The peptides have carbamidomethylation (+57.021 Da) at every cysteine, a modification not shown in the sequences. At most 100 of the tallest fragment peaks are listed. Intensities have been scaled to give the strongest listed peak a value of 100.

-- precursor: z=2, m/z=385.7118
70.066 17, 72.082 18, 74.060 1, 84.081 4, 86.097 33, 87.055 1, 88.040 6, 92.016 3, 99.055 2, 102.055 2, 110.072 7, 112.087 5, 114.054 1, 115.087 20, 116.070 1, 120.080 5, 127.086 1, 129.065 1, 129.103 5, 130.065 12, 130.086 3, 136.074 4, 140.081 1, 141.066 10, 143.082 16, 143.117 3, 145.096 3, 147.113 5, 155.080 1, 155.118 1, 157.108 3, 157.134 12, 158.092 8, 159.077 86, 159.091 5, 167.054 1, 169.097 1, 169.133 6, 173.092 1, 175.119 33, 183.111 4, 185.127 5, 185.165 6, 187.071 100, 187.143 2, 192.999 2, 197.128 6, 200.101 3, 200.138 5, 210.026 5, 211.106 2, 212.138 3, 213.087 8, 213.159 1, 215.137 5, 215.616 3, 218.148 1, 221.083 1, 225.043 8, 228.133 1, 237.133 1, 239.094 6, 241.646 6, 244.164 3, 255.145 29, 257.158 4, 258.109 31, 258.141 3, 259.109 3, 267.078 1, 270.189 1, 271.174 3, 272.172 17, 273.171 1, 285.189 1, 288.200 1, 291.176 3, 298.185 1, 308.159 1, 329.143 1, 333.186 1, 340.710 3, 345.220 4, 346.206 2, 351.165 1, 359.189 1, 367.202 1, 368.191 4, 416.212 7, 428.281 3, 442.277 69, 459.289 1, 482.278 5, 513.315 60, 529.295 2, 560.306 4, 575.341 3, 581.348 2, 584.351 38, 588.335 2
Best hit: DAAAGLPR
Confidence: 0.98
Elemental formula: C32H55N11O11 | Error: +1.0 ppm | Backbone bonds with an ion: 5 of 7 | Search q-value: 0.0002 | Protein: Diterpenoid dioxygenase (ditF, Q0RK23) | Organism: Frankia alni | Precursor neutral mass: 769.409 Da
Ions assigned: 70.066: P immonium, 86.097: L/I immonium, 88.040: a1, 112.087: R-NH3 immonium, 115.087: internal AA-CO, 129.065: internal AG, 143.082: internal AA, 157.108: y1-H2O, 158.092: y1-NH3, 159.077: a2, 175.119: y1, 187.071: b2, 200.101: internal AAG, 255.145: y2-NH3, 257.158: y5 2+, 258.109: b3, 272.172: y2, 329.143: b4, 442.277: y4, 513.315: y5, 584.351: y6

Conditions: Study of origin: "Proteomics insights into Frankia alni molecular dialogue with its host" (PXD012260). Species of origin: Frankia alni ACN14a. Experimental condition: strain: ACN14a. The proteins underwent trypsin digestion. Instrument | Q Exactive.